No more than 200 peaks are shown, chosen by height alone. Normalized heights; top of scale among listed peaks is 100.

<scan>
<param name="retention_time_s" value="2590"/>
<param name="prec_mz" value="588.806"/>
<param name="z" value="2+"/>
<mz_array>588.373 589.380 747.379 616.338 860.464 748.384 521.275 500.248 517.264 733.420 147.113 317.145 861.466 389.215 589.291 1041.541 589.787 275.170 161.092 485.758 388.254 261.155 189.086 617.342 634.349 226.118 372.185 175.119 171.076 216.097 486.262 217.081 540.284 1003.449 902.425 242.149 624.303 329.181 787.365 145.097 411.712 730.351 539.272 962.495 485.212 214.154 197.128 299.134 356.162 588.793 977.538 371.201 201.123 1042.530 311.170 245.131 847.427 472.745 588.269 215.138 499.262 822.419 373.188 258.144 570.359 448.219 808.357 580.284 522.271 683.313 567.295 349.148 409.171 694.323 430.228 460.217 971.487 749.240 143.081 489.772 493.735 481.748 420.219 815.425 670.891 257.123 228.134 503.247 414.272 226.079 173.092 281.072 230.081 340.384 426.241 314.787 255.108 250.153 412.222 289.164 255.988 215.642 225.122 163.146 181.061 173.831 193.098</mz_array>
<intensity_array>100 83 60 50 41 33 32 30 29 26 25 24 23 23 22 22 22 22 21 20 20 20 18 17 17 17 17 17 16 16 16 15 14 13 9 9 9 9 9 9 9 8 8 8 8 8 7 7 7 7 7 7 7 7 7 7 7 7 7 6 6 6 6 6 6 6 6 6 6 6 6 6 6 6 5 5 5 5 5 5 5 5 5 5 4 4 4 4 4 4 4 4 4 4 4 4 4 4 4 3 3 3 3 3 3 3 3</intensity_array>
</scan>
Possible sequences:
1) TSQLMVQQNK 99%
Modifications: none
Monoisotopic mass: 1175.5969 Da
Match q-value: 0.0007
Observed mass: 1175.597 Da
Fragment assignments:
mz,ion
147.113,y1
161.092,a2
171.076,b2-H2O
189.086,b2
214.154,int QL-CO
216.097,int SQ
228.134,int VQ
242.149,int QL
245.131,int LM
257.123,int QQ
261.155,y2
299.134,b3-H2O
311.170,int SQL-H2O
317.145,b3
329.181,int SQL
371.201,y3-H2O
372.185,y3-NH3
373.188,int QLM
389.215,y3
412.222,b4-H2O
430.228,b4
460.217,int SQLM
499.262,y4-H2O
500.248,y4-NH3
616.338,y5
617.342,y5 M+1
730.351,y6-NH3
747.379,y6
748.384,y6 M+1
860.464,y7
861.466,y7 M+1
971.487,y8-NH3

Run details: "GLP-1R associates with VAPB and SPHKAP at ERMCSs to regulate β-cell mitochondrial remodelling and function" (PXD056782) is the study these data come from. The sample was prepared from Rattus norvegicus. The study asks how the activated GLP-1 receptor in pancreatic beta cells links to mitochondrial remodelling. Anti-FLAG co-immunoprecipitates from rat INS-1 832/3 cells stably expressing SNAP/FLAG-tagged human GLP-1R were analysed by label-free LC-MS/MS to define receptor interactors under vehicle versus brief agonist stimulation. The proteins underwent trypsin digestion. Fragment spectra were generated by HCD and measured on Q Exactive.